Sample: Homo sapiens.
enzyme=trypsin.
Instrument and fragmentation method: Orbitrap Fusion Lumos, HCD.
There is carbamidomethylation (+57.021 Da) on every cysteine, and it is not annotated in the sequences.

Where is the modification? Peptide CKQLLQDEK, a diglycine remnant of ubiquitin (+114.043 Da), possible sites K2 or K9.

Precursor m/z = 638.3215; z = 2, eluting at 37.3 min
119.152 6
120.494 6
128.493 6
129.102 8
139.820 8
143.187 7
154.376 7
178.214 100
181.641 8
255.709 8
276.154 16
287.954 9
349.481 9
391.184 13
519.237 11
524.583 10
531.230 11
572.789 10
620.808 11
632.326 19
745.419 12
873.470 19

The peptide is CK[GG]QLLQDEK; the site is K2. The evidence from y2 at 276.154, y5 at 632.326 and y7 at 873.470 fits K2 and not K9.

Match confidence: near certain, 99%
Ions assigned:
* 632.326 = y5
* 873.470 = y7
* 276.154 = y2
* 391.184 = y3
* 745.419 = y6
* 519.237 = y4
* 531.230 = b3
* 129.102 = y1-18